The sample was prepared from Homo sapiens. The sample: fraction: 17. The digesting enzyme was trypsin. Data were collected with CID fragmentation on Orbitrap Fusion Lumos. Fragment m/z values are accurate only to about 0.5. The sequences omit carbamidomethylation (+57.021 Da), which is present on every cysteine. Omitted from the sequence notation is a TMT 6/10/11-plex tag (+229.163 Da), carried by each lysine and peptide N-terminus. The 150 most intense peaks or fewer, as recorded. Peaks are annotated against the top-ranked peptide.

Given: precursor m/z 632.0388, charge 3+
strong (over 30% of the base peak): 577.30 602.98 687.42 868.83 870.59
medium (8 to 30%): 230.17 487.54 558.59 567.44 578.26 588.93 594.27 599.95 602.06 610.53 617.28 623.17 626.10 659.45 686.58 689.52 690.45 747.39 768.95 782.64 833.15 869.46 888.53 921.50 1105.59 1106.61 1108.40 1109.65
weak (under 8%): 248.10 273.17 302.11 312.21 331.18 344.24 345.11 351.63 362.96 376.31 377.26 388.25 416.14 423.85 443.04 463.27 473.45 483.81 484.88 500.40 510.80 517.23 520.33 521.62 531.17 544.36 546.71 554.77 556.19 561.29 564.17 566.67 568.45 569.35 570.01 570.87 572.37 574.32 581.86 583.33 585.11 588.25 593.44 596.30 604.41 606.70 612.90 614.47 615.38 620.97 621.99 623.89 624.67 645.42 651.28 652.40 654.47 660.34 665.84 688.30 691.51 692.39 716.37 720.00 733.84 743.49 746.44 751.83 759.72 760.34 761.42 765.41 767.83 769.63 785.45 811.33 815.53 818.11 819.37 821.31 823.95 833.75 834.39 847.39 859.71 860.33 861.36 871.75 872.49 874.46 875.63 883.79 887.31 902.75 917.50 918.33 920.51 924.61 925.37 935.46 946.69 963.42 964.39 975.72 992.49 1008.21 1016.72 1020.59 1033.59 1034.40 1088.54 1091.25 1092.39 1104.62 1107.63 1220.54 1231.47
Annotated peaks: 376.31: y1, 463.27: y2, 520.33: y3, 577.30: y4, 690.45: y5, 761.42: y6, 921.50: y7, 1020.59: y8, 689.52: y9²⁺, 782.64: y11²⁺, 331.18: b1, 388.25: b2, 517.23: b3, 874.46: b4, 487.54: b5²⁺, 567.44: b6²⁺, 602.98: b7²⁺, 659.45: b8²⁺, 687.42: b9²⁺, 558.59: b6-H2O²⁺, 626.10: precursor-H2O³⁺, 578.26: y4+i, 691.51: y5+i
Proposed peptide: TGEKVCALGGSK [0.99]
PTMs: only the fixed ones | Monoisotopic mass: 1893.0962 Da | Matched intensity: 31% | Cleavages seen: 11 of 11 | Neutral mass: 1893.095 Da | Order taken from the database: none